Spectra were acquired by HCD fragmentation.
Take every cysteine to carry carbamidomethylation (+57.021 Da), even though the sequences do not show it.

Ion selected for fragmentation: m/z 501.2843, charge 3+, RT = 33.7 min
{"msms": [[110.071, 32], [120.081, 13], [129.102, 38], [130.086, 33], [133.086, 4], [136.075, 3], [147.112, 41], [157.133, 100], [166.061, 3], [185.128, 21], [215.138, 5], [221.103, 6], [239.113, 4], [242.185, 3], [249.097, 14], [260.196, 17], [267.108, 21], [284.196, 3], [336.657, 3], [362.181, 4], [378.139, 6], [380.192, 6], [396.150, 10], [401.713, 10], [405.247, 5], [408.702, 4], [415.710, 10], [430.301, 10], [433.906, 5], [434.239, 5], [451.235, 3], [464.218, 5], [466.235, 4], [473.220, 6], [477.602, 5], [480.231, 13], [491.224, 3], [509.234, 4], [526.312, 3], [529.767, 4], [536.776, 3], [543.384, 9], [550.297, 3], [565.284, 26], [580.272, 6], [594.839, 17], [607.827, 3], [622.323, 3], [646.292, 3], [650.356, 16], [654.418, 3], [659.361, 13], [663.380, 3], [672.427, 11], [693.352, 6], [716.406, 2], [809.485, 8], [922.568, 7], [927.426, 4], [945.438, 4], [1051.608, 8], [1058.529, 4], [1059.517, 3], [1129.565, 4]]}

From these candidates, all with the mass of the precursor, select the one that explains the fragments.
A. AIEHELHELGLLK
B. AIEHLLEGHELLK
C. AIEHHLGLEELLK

Selected: A, AIEHELHELGLLK. Matched b and y ion counts: 20 for A, 10 for B and 10 for C.

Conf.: high
Assignments: 147.112 y1, 260.196 y2, 430.301 y4, 543.384 y5, 672.427 y6, 809.485 y7, 405.247 y7^2, 922.568 y8, 1051.608 y9, 526.312 y9^2, 594.839 y10^2, 659.361 y11^2, 477.602 y12^3, 185.128 b2, 580.272 b5, 693.352 b6, 415.710 b7^2, 480.231 b8^2, 536.776 b9^2, 1129.565 b10, 565.284 b10^2, 129.102 y1-H2O, 130.086 y1-NH3, 242.185 y2-H2O, 654.418 y6-H2O, 650.356 y11-H2O^2, 157.133 a2, 239.113 int EH-CO, 249.097 int EH-H2O, 267.108 int EH, 284.196 int LGL, 362.181 int IEH-H2O, 378.139 int EHE-H2O, 380.192 int IEH, 396.150 int EHE, 509.234 int IEHE, 110.071 immonium H